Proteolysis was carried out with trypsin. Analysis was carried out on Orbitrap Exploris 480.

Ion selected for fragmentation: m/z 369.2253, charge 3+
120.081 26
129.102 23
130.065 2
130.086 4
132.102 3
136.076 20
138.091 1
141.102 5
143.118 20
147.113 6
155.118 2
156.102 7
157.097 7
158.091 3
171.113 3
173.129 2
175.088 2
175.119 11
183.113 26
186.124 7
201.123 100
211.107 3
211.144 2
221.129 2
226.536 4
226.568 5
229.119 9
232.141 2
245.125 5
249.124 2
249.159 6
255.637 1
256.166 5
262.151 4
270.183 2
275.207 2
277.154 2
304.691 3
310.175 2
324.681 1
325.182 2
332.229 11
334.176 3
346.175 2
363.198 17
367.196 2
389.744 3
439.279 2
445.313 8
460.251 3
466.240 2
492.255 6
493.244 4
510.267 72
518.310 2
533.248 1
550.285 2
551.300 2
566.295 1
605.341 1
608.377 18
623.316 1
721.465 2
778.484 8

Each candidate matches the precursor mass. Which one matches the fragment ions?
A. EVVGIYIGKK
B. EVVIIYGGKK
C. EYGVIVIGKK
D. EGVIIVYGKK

Candidate A. The b and y ions that match come to 11 for A, 7 for B, 4 for C and 3 for D.

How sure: confident
Peak assignments: y1-H2O = 129.102, y1-NH3 = 130.086, imm Y = 136.076, y1 = 147.113, a2 = 201.123, b2-H2O = 211.107, b2 = 229.119, internal VVG = 256.166, internal VGI = 270.183, y2 = 275.207, y5^2 = 304.691, b3-H2O = 310.175, y3 = 332.229, internal GIY = 334.176, b4-H2O = 367.196, y7^2 = 389.744, y8^2 = 439.279, y4 = 445.313, y5 = 608.377, y6 = 721.465, y7 = 778.484